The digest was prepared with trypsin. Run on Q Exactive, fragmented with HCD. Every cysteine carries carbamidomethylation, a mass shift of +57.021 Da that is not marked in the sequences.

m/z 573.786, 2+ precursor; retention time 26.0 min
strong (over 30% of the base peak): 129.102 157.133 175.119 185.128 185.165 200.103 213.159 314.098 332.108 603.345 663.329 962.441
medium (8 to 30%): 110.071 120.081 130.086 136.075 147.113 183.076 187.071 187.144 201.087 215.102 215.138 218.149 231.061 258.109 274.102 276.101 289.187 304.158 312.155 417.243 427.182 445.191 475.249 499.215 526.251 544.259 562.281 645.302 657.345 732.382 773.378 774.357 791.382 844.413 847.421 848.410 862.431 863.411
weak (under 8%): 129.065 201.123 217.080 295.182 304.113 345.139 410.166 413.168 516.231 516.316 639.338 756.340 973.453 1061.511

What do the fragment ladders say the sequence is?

The precursor at m/z 573.786 with charge 2+ has a neutral mass of 1145.557 Da.

The y series is read from the C-terminus and starts from water plus a proton (19.018):
y1 175.119: +156.101 = R
y2 304.158: +129.039 = E
y3 417.243: +113.085 = L/I
y4 516.316: +99.073 = V
y5 603.345: +87.029 = S
y6 732.382: +129.037 = E
y7 847.421: +115.039 = D
y8 962.441: +115.020 = D
Beyond the last y ion, up to the whole peptide (MH+): 184.12 = tentatively A + L/I, order unknown

Partial sequence: [gap 184.12]DDESVLER. Read L as L or I.

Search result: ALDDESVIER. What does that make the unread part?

AL accounts for the 184.12 gap (calc. 184.121).
Whole peptide: calculated 1145.556 Da, measured 1145.557.

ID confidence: confident, 99%
Fragment annotation:
  157.133 a2
  962.441 y8
  332.108 int. DES
  314.098 int. DES-H2O
  185.128 b2
  603.345 y5
  175.119 y1
  847.421 y7
  732.382 y6
  417.243 y3
  304.158 y2
  516.316 y4